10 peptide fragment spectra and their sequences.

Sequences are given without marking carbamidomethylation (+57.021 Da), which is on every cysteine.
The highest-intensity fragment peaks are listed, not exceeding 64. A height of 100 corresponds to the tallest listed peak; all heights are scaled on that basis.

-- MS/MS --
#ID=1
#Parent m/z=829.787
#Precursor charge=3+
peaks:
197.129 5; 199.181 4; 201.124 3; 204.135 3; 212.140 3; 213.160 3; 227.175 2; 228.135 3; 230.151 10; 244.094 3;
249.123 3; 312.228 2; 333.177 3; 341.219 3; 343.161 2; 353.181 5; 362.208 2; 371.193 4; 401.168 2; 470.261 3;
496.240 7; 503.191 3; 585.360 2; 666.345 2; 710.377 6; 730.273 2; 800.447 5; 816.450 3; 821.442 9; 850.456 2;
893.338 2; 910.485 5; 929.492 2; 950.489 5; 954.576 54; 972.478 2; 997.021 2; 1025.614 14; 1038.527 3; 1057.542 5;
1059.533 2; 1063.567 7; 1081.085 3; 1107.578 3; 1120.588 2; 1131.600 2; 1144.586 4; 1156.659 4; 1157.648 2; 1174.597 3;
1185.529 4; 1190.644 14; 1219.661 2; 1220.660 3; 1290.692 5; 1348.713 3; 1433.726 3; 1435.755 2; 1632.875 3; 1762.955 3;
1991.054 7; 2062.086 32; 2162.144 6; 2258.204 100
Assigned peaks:
  204.135 y2 +GK
  333.177 y3 +E
  496.240 y4 +Y
  710.377 y6 +TI
  910.485 y8 +SL
  1991.054 y18
  2062.086 y19 +A
  1081.085 y20 2+ +V
  2258.204 y21 +P
  230.151 b2 +TK
  1120.588 y21-H2O 2+
  212.140 b2-H2O
  197.129 internal PV
  201.124 internal SL
  228.135 internal VAG
Assignment: TKPVAGSLRPEEALQSLTIYEGK, 90%
Protein match: Cytoplasmic dynein 1 heavy chain 1 (dync1h1, Q2LEK1); Position in protein: 1263-1285; Residues the ladder does not order: T1-K2, G6-Q15, S16-L17, T18-I19, G22-K23

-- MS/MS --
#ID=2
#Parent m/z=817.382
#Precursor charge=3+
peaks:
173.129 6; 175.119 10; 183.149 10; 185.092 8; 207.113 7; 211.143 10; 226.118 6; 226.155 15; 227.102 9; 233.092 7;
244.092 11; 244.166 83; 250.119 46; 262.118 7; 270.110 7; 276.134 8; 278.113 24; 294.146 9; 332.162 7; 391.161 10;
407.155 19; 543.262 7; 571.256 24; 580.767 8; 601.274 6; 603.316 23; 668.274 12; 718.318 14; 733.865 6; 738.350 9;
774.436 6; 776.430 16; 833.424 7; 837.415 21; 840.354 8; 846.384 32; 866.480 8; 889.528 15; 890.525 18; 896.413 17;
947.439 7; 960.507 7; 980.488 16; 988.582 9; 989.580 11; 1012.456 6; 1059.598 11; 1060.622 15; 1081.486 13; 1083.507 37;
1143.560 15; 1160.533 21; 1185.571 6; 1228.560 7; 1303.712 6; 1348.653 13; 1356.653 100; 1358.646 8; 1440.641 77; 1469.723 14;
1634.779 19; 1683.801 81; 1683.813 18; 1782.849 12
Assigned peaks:
  244.166 y2 +PK
  603.316 y5 +FPD
  1083.507 y9
  1683.801 y15
  1782.849 y16 +V
  278.113 b2 +NY
  407.155 b3 +E
  668.274 b5 +NF
  226.155 y2-H2O
  846.384 b7-H2O
  250.119 a2
  244.092 internal GDA
  270.110 internal PGD
  391.161 internal ENF
Assignment: NYENFVPGDAFIHVEDFPDPK, 90%
Protein match: Uncharacterized protein isoform X1 (fut9b.6, A0AC58G740); Position in protein: 281-301; Residues the ladder does not order: N1-Y2, N4-F5, P7-I12, H13-D16, F17-D19, P20-K21

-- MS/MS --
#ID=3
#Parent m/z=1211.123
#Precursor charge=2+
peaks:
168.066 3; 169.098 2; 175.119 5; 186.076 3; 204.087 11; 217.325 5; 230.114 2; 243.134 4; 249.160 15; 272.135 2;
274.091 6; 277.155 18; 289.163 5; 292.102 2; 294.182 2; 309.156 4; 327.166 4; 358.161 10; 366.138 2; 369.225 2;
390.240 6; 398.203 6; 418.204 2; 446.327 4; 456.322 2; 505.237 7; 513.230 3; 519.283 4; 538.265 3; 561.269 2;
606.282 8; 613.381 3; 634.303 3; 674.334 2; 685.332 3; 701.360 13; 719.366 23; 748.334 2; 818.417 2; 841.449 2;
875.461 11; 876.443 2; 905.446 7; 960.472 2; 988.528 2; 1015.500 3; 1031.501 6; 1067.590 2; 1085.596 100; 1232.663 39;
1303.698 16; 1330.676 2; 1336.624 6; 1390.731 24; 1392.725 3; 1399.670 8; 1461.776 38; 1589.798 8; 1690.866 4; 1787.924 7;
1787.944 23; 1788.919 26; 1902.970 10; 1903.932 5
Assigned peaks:
  175.119 y1 +R
  289.163 y2 +N
  418.204 y3 +E
  505.237 y4 +S
  606.282 y5 +T
  719.366 y6 +L
  875.461 y8 +GV
  988.528 y9 +L
  1085.596 y10 +P
  1232.663 y11 +F
  1303.698 y12 +A
  1390.731 y13 +S
  1461.776 y14 +A
  1690.866 y16 +TQ
  1787.924 y17 +P
  1902.970 y18 +D
  277.155 b2 +YI
  390.240 b3 +L
  519.283 b4 +E
  634.303 b5 +D
  960.472 b8 +PTQ
  1031.501 b9 +A
  1336.624 b12 +SAF
  272.135 y2-NH3
  701.360 y6-H2O
  1067.590 y10-H2O
  249.160 a2
  230.114 internal TQ
  243.134 internal LE
  309.156 internal PTQ-H2O
  327.166 internal PTQ
  358.161 internal LED
  398.203 internal PTQA
Assignment: YILEDPTQASAFPLGVLTSENR, 99%
Protein match: Carnitine O-palmitoyltransferase 2, mitochondrial (cpt2, Q5U3U3); Position in protein: 287-308; Residues the ladder does not order: Y1-I2, T7-Q8, G15-V16

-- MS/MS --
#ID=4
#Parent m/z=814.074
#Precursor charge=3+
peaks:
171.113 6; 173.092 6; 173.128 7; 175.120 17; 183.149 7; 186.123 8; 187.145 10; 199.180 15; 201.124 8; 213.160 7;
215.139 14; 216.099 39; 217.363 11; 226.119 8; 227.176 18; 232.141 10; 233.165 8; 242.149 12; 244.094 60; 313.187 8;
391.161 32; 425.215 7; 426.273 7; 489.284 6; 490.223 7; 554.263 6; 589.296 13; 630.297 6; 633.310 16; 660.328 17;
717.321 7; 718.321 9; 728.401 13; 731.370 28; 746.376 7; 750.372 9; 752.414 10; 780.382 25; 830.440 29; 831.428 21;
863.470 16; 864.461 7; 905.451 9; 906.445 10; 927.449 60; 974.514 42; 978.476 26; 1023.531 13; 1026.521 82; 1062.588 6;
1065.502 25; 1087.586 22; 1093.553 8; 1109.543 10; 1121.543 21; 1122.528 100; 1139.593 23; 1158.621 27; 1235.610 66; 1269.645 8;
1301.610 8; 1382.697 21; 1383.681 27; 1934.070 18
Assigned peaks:
  175.120 y1 +R
  232.141 y2 +G
  633.310 y5 +CQL
  780.382 y6 +F
  927.449 y7 +F
  1026.521 y8 +V
  1139.593 y9 +L
  489.284 b5
  1301.610 b12
  1109.543 y19-H2O 2+
Assignment: FGVGKPPLDCTELVFFCQLGR, 90%
Protein match: Si:dkey-34l15.1 (tstd1, F1R2Q8); Position in protein: 64-84; Residues the ladder does not order: F1-K5, P6-E12, C17-L19

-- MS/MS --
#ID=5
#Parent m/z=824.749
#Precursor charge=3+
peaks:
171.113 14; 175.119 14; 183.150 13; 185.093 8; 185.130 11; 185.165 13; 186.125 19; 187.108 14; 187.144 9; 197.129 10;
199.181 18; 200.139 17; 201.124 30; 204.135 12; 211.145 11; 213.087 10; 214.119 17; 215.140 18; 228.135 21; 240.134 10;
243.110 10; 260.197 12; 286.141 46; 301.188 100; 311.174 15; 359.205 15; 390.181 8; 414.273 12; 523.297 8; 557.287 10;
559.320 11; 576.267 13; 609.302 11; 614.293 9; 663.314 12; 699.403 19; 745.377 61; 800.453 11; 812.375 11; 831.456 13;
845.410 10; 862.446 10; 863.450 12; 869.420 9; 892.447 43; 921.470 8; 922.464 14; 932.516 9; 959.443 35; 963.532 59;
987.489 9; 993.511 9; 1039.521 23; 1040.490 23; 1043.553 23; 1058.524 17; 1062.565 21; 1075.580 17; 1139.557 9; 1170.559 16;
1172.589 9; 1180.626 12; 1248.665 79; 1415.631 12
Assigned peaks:
  204.135 y2 +GK
  301.188 y3 +P
  414.273 y4 +L
  831.456 y8
  932.516 y9 +T
  1180.626 y11 +TF
  921.470 y18 2+
  1172.589 y22 2+
  243.110 b2 +QN
  390.181 b3 +F
  186.125 y2-H2O
  187.108 y2-NH3
  1062.565 y10-NH3
  614.293 b5-NH3
Assignment: QNFQLSGSSETLTFTFGNVLPGK, 90%
Protein match: BOS complex subunit NOMO1 (nomo, X1WEJ6); Position in protein: 524-546; Residues the ladder does not order: Q4-L5, S6-L12, T13-F14, F16-V19, G22-K23

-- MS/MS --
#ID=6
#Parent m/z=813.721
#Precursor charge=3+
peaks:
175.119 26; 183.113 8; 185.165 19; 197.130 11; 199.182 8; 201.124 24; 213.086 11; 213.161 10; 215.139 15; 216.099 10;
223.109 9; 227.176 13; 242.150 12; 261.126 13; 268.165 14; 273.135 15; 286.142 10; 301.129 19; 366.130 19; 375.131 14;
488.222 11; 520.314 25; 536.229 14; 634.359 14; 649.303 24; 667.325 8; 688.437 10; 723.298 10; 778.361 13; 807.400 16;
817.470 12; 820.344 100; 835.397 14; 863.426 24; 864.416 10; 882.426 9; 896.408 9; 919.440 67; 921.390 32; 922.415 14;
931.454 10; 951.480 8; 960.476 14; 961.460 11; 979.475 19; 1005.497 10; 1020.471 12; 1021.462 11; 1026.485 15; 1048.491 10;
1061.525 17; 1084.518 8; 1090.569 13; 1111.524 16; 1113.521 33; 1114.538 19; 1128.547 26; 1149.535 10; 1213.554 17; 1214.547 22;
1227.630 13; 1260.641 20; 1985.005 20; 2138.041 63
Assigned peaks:
  520.314 y4
  634.359 y5 +N
  863.426 y7 +DN
  1026.485 y8 +Y
  1113.521 y9 +S
  1084.518 b10
  1213.554 b11 +E
  1214.547 b11 iso1
Assignment: ALHFLGSNDEEISYDNNPYIK, 90%
Protein match: Collagen, type XI, alpha 1a isoform X1 (col11a1a, A0A8M2BA28); Position in protein: 1739-1759; Residues the ladder does not order: A1-E10, D15-N16, P18-K21

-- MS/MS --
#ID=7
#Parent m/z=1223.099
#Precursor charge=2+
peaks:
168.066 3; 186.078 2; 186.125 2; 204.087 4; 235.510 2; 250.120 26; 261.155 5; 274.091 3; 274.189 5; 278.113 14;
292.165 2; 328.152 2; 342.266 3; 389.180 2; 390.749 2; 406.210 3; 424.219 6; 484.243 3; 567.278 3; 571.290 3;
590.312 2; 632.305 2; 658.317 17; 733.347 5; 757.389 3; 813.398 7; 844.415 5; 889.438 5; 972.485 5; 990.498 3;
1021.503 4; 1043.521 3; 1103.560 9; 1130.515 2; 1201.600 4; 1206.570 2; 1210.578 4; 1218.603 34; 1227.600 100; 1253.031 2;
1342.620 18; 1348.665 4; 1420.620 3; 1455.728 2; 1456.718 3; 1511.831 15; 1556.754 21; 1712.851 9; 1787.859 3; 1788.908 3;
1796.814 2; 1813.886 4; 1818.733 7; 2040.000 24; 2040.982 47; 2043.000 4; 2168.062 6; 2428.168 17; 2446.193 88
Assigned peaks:
  261.155 y2 +NK
  424.219 y3 +Y
  571.290 y4 +F
  658.317 y5 +S
  757.389 y6 +V
  844.415 y7 +S
  972.485 y8 +Q
  1043.521 y9 +A
  1227.600 y11 +PS
  1342.620 y12 +D
  1455.728 y13 +I
  1556.754 y14 +T
  1712.851 y16 +GV
  1813.886 y17 +T
  2040.000 y19 +PE
  2168.062 y20 +K
  278.113 b2 +NY
  406.210 b3 +K
  632.305 b5 +PE
  733.347 b6 +T
  889.438 b8 +GV
  990.498 b9 +T
  1103.560 b10 +I
  1218.603 b11 +D
  1787.859 b17
  1210.578 y11-NH3
  389.180 b3-NH3
  1456.718 b14-NH3
  250.120 a2
  292.165 internal YK
  328.152 internal PET
  484.243 internal PETGV
Assignment: NYKPETGVTIDPSAQSVSFYNK, 99%
Protein match: Collagen alpha-1(XII) chain (col12a1b, A0A8M6YUY1); Position in protein: 3152-3173; Residues the ladder does not order: N1-Y2, P4-E5, G7-V8, P12-S13, N21-K22

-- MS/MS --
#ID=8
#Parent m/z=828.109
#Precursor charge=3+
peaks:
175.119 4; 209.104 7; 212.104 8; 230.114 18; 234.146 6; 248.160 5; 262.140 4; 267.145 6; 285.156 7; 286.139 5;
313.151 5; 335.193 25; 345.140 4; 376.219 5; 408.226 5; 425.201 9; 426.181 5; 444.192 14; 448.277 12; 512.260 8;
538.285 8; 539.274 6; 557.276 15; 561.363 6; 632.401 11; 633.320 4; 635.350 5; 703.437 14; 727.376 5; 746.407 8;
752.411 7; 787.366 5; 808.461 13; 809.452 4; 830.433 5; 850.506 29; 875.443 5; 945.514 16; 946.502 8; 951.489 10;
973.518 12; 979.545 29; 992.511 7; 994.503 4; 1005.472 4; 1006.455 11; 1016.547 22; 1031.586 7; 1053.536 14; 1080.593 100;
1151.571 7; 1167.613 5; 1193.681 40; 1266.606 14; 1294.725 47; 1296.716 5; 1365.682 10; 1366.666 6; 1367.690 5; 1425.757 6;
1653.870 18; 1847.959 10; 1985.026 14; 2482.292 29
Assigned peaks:
  248.160 y2 +TK
  376.219 y4 +GA
  808.461 y8
  945.514 y9 +H
  1016.547 y10 +A
  1847.959 y18
  1985.026 y19 +H
  635.350 b6
  1053.536 b10
  1367.690 b13 +ISN
  2482.292 prec
Assignment: IDLGVHVDGFISNVAHSFVVGATK, 90%
Protein match: Proliferation-associated 2G4, b (pa2g4b, Q6PHD8); Position in protein: 108-131; Residues the ladder does not order: I1-V5, V7-F10, I11-N13, S17-V20, G21-A22, T23-K24

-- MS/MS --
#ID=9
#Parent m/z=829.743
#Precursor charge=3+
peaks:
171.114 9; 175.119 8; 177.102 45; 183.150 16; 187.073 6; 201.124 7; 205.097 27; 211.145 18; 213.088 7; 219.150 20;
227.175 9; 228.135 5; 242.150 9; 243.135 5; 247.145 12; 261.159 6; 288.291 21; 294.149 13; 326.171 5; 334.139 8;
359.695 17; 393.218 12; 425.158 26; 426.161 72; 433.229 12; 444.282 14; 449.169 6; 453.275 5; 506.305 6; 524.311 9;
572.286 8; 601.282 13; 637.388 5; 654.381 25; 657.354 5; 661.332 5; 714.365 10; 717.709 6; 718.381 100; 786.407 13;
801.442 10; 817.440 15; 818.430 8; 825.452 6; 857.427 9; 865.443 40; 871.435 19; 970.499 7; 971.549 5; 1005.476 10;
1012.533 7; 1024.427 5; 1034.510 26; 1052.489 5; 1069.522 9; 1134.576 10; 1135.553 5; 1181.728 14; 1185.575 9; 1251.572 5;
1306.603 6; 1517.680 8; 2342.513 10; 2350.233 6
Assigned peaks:
  294.149 y2 +M[Oxidation]K
  393.218 y3 +V
  506.305 y4 +I
  718.381 y6 +PD
  359.695 y6 2+
  865.443 y7 +F
  433.229 y7 2+
  1012.533 y8 +F
  1069.522 y9 +G
  1517.680 y13
  205.097 b2 +GF
  334.139 b3 +E
  657.354 b6 +PIL
  786.407 b7 +E
  857.427 b8 +A
  654.381 y6-CH4SO
  177.102 a2
  326.171 internal PDI
  449.169 internal FGED
  453.275 internal EPIL
  524.311 internal PILEA
  637.388 internal PILEAL
Assignment: GFEPILEALFGEDGFFPDIVM[Oxidation]K, 99%
Protein match: Apolipoprotein B-100 (apobb.2, A0A8M1RMK1); Position in protein: 647-668; Residues the ladder does not order: G1-F2, P4-L6, F10-D13, P17-D18, M21-K22

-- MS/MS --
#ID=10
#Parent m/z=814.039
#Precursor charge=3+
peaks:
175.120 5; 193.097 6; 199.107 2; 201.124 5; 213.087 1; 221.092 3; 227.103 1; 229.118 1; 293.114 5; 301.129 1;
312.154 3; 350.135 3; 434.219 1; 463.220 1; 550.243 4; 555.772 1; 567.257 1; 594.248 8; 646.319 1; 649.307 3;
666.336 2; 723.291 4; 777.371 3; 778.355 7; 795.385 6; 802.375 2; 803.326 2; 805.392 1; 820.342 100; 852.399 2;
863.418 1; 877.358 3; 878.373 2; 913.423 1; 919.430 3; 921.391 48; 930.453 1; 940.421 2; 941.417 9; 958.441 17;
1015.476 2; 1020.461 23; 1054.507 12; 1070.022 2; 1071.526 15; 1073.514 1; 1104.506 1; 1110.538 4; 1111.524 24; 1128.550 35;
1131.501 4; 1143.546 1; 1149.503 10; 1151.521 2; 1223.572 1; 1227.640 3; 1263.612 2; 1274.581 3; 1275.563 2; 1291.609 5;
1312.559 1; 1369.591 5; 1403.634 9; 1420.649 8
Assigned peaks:
  175.120 y1 +R
  434.219 y3 +CV
  594.248 y4 +C
  723.291 y5 +E
  820.342 y6 +P
  921.391 y7 +T
  1020.461 y8 +V
  1149.503 y9 +E
  1312.559 y10 +Y
  1369.591 y11 +G
  666.336 b6
  795.385 b7 +E
  958.441 b8 +Y
  1071.526 b9 +L
  1128.550 b10 +G
  1291.609 b11 +Y
  1420.649 b12 +E
  1131.501 y9-H2O
  550.243 b5-NH3
  649.307 b6-NH3
  777.371 b7-H2O
  778.355 b7-NH3
  941.417 b8-NH3
  1054.507 b9-NH3
  1110.538 b10-H2O
  1111.524 b10-NH3
  555.772 b10-H2O 2+
  1274.581 b11-NH3
  1403.634 b12-NH3
  802.375 b14-NH3 2+
  1263.612 a11
  193.097 internal GY-CO
  199.107 internal TP
  201.124 internal VT
  221.092 internal GY
  227.103 internal PE
  229.118 internal VE
  293.114 internal EY
  350.135 internal GYE
  463.220 internal EYLG
Assignment: QGPHFVEYLGYEVTPECCVR, 99%
Protein match: Myomesin-1 (myom1b, A0A8M6Z7G3); Position in protein: 1153-1172; Residues the ladder does not order: Q1-V6, C18-V19

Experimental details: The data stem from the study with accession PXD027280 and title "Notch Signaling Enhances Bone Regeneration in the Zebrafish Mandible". Source organism: Danio rerio. The sample was digested using trypsin. These spectra were measured on Q Exactive HF. The software merged each recognised isotope cluster into one peak at charge 1.